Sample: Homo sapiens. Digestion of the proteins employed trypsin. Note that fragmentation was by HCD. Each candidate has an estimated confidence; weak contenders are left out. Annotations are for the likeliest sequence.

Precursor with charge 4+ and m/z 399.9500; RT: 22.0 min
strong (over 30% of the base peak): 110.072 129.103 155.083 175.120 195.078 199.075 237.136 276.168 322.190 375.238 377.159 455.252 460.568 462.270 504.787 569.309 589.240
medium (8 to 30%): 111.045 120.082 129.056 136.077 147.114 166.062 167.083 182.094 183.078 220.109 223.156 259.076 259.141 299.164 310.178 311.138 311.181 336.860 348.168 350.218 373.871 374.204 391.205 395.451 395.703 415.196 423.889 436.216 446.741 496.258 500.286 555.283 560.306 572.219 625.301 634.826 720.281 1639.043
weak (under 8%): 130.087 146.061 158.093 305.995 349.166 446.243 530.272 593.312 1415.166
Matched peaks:
175.120  y1
496.258  y4
625.301  y5
391.205  y6^2
455.252  y7^2
504.787  y8^2
336.860  y8^3
569.309  y9^2
634.826  y10^2
589.240  b5
158.093  y1-NH3
446.243  y7-H2O^2
446.741  y7-NH3^2
560.306  y9-H2O^2
182.094  b2-H2O
183.078  b2-NH3
311.138  b3-H2O
395.451  prec-H2O^4
395.703  prec-NH3^4
136.077  immonium Y
Candidate: QAEMEVKRESYAR
Confidence: fairly high, 90%
Mods: none | Formula: C66H109N21O23S | Calculated monoisotopic mass: 1595.7726 Da | Precursor mass error: -1.1 ppm | Backbone bonds with an ion: 8 of 12 | Measured neutral mass: 1595.771 Da | Residues the ladder does not order: Q1-E3, S10-A12